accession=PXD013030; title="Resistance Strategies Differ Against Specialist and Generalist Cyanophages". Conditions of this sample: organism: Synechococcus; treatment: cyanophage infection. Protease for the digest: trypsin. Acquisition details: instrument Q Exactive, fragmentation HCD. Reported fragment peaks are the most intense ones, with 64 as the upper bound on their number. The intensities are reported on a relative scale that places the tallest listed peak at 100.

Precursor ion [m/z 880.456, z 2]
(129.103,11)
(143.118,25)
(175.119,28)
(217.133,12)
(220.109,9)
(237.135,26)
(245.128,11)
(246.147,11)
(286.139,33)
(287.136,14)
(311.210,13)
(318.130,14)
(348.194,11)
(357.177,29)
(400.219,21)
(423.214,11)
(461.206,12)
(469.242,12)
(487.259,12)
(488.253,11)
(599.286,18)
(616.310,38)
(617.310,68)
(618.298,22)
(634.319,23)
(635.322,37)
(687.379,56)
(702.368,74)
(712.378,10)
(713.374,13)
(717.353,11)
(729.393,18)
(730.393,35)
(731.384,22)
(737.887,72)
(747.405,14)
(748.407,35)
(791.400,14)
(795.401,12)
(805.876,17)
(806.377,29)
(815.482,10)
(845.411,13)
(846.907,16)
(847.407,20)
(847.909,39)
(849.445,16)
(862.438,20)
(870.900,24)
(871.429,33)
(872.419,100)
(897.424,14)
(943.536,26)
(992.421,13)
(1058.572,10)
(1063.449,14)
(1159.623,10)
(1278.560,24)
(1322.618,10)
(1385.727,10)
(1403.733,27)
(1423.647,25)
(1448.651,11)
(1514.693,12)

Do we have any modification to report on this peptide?
Yes, the peptide is modified: carbamidomethylation on the N-terminus.

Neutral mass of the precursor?
First m/z − 1.00728, then × 2: 1758.897 Da.

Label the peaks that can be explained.
a1 = 143.118, y1 = 175.119, b2 = 286.139, b3 = 357.177, internal-PFTD = 461.206, internal-DQKP = 469.242, y7 = 687.379, y13^2 = 702.368, internal-PFTDQK = 717.353, y14^2 = 737.887, y15^2 = 795.401, y8 = 815.482, y9 = 943.536, y10 = 1058.572, y11 = 1159.623, y13-H2O = 1385.727, y13 = 1403.733

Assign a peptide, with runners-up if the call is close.
(+57.02)-LDAPFTDQKPGTSGLR
Match confidence: 0.85

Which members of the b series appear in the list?
b2 and b3.

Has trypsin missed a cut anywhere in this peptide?
It has none.

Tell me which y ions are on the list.
y1, y7, y8, y9, y10, y11, y13, y14 and y15.